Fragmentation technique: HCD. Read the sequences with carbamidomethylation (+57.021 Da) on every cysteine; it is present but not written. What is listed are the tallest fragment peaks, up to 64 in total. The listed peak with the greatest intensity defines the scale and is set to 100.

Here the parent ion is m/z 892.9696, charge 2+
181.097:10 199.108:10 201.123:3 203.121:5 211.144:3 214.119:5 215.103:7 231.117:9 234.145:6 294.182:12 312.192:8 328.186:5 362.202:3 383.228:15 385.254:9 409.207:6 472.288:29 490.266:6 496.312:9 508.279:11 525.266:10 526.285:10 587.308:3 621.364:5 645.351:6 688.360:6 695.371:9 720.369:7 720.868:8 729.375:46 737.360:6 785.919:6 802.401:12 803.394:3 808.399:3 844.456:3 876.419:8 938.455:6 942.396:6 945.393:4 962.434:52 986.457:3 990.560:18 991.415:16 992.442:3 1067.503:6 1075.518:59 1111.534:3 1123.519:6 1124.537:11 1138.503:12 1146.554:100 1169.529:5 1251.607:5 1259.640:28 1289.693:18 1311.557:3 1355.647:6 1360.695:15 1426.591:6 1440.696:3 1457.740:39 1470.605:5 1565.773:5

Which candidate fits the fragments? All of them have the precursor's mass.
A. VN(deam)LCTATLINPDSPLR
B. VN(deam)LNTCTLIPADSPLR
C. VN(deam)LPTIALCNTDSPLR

VN(deam)LPTIALCNTDSPLR (C). Matching b and y ions: 8 for A, 8 for B and 16 for C.

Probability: 99%
Interpreted peaks: internal PT-H2O 181.097; internal PT 199.108; internal LP 211.144; b2 215.103; internal LPT-H2O 294.182; internal LPT 312.192; b3 328.186; internal PTIA 383.228; y3 385.254; y4 472.288; internal PTIAL 496.312; b5-H2O 508.279; b5 526.285; y5 587.308; b6-H2O 621.364; y6 688.360; y13-H2O++ 720.369; y13-NH3++ 720.868; y13++ 729.375; y14++ 785.919; y7 802.401; y8 962.434; y9 1075.518; y10 1146.554; y11 1259.640; y12 1360.695; y13-NH3 1440.696; y13 1457.740